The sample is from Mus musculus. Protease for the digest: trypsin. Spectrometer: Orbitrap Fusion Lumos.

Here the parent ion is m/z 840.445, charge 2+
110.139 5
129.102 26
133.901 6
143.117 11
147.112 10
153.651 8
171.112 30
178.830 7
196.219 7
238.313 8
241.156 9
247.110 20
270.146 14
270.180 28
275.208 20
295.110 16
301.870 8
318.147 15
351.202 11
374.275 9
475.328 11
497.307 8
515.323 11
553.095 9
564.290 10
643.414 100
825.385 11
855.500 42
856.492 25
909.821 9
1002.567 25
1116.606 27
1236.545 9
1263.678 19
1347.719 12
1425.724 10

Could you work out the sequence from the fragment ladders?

The precursor ion (m/z 840.445, charge 2+) has a neutral mass of 1678.875 Da.

The y-ion series, read from the C-terminus, with a start of 19.018 (water plus a proton):
y1 147.112: +128.094 = K
y2 275.208: +128.096 = K
y3 374.275: +99.067 = V
y4 475.328: +101.053 = T
y6 643.414: +168.086 = a gap that may be A + P (this step gives no order)
y8 855.500: +212.086 = a gap that may be D + P (this step gives no order)
y9 1002.567: +147.067 = F
y10 1116.606: +114.039 = N
y11 1263.678: +147.072 = F
Going from the last y ion to the whole peptide (MH+): 416.20 = a gap that this step does not resolve

b fragments, read from the N-terminus, starting with one proton (1.007):
b2 171.112: +170.105 = a gap that may be A + V, or G + L/I (this step gives no order)
b3 270.180: +99.068 = V
b5 564.290: +294.110 = a gap that may be F + M(+15.99), or M + Y (this step gives no order)
b7 825.385: +261.095 = a gap that may be C(+57.02) + T, or F + N, or M(+15.99) + N (this step gives no order)

Across the two ladders, b 270.180 to the complement of y 1263.678: 147.03 = M(+15.99)

What the steps support is <gap 170.105>VM[+15.9949]FNF<gap 212.086><gap 168.086>TVKK; they leave the rest open.

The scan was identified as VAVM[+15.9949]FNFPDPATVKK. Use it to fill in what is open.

170.105 Da is VA, whose residues add up to 170.106.
212.086 Da is PD, whose residues add up to 212.080.
168.086 Da is PA, whose residues add up to 168.090.
The peptide's calculated mass is 1678.875 Da.

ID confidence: 99%
Fragment annotation: 129.102 y1-18, 143.117 a2, 147.112 y1, 171.112 b2, 247.110 internal VM[+15.9949], 270.146 internal PAT, 270.180 b3, 275.208 y2, 295.110 internal M[+15.9949]F, 318.147 internal AVM[+15.9949], 374.275 y3, 475.328 y4, 497.307 internal PATVK, 564.290 b5, 643.414 y6, 825.385 b7, 855.500 y8, 1002.567 y9, 1116.606 y10, 1263.678 y11